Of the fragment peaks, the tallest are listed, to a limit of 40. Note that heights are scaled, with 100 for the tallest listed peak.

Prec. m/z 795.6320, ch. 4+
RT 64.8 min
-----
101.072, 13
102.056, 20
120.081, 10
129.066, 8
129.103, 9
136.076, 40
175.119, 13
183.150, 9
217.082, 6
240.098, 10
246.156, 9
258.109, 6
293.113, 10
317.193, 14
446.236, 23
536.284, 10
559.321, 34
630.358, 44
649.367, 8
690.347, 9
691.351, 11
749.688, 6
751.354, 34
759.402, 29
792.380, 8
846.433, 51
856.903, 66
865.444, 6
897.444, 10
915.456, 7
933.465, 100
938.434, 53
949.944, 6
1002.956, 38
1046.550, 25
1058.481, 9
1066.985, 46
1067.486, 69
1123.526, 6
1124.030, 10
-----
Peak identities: y1 (175.119) | y2 (246.156) | y3 (317.193) | y4 (446.236) | y5 (559.321) | y6 (630.358) | y7 (759.402) | y8 (846.433) | y9 (933.465) | y10 (1046.550) | b6 (690.347) | b13++ (691.351) | b15++ (792.380) | b16++ (856.903) | b17++ (938.434) | b18++ (1002.956) | b19++ (1066.985) | b20++ (1123.526) | y9-H2O (915.456) | b19-NH3++ (1058.481) | int. SE (217.082) | int. EQ-H2O (240.098) | int. EQ (258.109) | int. EY (293.113) | imm Q (101.072) | imm E (102.056) | imm F (120.081) | imm Y (136.076) | b19++ M+1 (1067.486) | b20++ M+1 (1124.030)
Candidates, best first:
#1 AKVDEFPLGGHMVSDEYEQLSSEALEAAR with an M+1 precursor (high, 90%)
Modified residues: none
Molecular formula: C137H212N36O49S
Explained intensity: 88%
Protein's organism: Homo sapiens
Observed mass: 3178.499 Da (M+1 peak)
Stretches of unproven order: A1-F6, P7-V13, S14-D15

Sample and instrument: Source species: Homo sapiens. U2OS cells expressing lysine-deficient tagged SUMO; SUMO conjugates purified, digested, SUMO-modified peptides enriched and analysed unfractionated and in fractions by nanoLC-MS/MS on a Q Exactive HF. The sample: strain: U2OS; material: cells; method: Q Exactive HF; fraction: F3. Protein digestion was performed with trypsin. Fragmentation type: HCD.